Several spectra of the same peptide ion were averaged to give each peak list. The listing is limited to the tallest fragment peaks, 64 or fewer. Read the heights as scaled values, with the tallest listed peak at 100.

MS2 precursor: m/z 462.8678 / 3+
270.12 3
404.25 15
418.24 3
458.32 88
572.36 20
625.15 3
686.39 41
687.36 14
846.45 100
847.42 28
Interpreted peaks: 404.25 [b4], 458.32 [y4], 686.39 [y6], 687.36 [y6 iso1], 846.45 [y7], 847.42 [y7 iso1]
Candidate sequences:
1) NMTGHC[Carbamidomethyl]DIAPDR - 90%
Matched intensity: 91%
Backbone bonds with an ion: 4 of 11
Protein match: 1,6-anhydro-N-acetylmuramyl-L-alanine amidase AmpD (ampD, P13016)
Position in protein: 150-161
Residues whose order the peaks leave open: N1-G4, D7-I8, A9-R12

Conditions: Sample from Escherichia coli. Fragmentation | HCD. Fragments were measured at unit resolution, so match them within 0.5 m/z.